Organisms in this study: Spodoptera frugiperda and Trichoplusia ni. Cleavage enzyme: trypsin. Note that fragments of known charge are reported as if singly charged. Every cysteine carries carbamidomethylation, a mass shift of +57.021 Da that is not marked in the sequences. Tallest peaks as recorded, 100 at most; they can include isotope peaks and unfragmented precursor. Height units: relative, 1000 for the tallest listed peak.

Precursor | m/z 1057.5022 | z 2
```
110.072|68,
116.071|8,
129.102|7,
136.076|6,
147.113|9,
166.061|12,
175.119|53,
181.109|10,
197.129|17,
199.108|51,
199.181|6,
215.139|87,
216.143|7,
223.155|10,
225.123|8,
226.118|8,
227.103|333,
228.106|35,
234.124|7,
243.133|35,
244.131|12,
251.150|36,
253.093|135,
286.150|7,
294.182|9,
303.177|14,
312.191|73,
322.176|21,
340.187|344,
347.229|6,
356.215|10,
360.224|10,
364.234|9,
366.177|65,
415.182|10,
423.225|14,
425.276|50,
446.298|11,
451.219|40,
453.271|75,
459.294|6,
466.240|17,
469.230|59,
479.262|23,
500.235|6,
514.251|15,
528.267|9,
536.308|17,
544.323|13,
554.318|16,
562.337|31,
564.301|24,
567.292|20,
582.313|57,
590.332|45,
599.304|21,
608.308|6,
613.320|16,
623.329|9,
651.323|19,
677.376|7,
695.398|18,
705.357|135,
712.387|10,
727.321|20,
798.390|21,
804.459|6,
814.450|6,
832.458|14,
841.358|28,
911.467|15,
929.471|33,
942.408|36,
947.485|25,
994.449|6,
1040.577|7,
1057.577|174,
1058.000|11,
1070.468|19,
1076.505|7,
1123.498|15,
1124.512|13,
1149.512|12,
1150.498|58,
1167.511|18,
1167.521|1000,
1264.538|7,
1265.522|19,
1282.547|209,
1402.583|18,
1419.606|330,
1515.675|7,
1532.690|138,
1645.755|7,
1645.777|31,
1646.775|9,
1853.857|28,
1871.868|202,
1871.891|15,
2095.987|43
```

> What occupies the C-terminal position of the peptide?
R, that is, arginine.

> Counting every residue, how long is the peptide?
A total of 17 residues.

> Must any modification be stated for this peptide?
No.

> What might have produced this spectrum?
EIPEIIHDPQTNCTYQR
Posterior probability: 99%

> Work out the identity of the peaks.
m/z 110.072: immonium H
m/z 136.076: immonium Y
m/z 175.119: y1
m/z 199.108: PE-CO internal
m/z 215.139: a2
m/z 216.143: a2 M+1
m/z 223.155: IH-CO internal
m/z 225.123: b2-H2O
m/z 226.118: PQ internal
m/z 227.103: PE internal
m/z 228.106: PE internal M+1
m/z 243.133: b2
m/z 251.150: IH internal
m/z 253.093: HD internal
m/z 286.150: y2-NH3
m/z 303.177: y2
m/z 312.191: a3
m/z 322.176: b3-H2O
m/z 340.187: b3
m/z 356.215: EII internal
m/z 364.234: IIH internal
m/z 366.177: IHD internal
m/z 451.219: b4-H2O
m/z 453.271: IPEI internal
m/z 466.240: y3
m/z 469.230: b4
m/z 479.262: IIHD internal
m/z 554.318: a5
m/z 564.301: b5-H2O
m/z 567.292: y4
m/z 582.313: b5
m/z 590.332: PEIIH internal
m/z 695.398: b6
m/z 705.357: PEIIHD internal
m/z 727.321: y5
m/z 804.459: a7
m/z 814.450: b7-H2O
m/z 832.458: b7
m/z 841.358: y6
m/z 929.471: b8-H2O
m/z 942.408: y7
m/z 947.485: b8
m/z 1070.468: y8
m/z 1149.512: y9-H2O
m/z 1150.498: y9-NH3
m/z 1167.521: y9
m/z 1264.538: y10-H2O
m/z 1265.522: y10-NH3
m/z 1282.547: y10
m/z 1402.583: y11-NH3
m/z 1419.606: y11
m/z 1515.675: y12-NH3
m/z 1532.690: y12
m/z 1645.777: y13
m/z 1646.775: y13 M+1
m/z 1853.857: y15-H2O
m/z 1871.868: y15

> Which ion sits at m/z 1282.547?
The peak at m/z 1282.547 is the ion y10, which here means the last 10 residues (DPQTNCTYQR), charge 1+.

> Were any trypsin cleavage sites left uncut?
Missed cleavages: none.